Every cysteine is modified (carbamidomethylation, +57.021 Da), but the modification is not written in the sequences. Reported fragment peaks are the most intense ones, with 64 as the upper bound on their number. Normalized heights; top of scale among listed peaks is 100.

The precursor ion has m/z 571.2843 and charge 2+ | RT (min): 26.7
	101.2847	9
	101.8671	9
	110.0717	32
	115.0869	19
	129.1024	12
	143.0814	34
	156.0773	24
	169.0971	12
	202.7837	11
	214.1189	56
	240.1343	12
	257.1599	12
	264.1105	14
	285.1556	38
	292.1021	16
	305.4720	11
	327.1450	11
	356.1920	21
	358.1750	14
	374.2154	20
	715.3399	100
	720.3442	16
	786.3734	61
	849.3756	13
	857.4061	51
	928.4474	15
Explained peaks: {"115.09": "a2", "143.08": "b2", "169.10": "int. AP", "214.12": "b3", "240.13": "int. AAP", "257.16": "a4", "285.16": "b4", "356.19": "b5", "358.18": "y7++", "374.22": "y4", "715.34": "y7", "786.37": "y8", "857.41": "y9", "928.45": "y10"}
Candidates: {"AAAAAAPEDAGAR": 0.99}
Modifications: none | Chemical formula: C46H76N16O18 | Mass error: +1.5 ppm | Bonds covered: 6 of 12

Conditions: Peptides were generated by digestion with trypsin. Peptides were fragmented with HCD and the spectra were recorded on Q Exactive.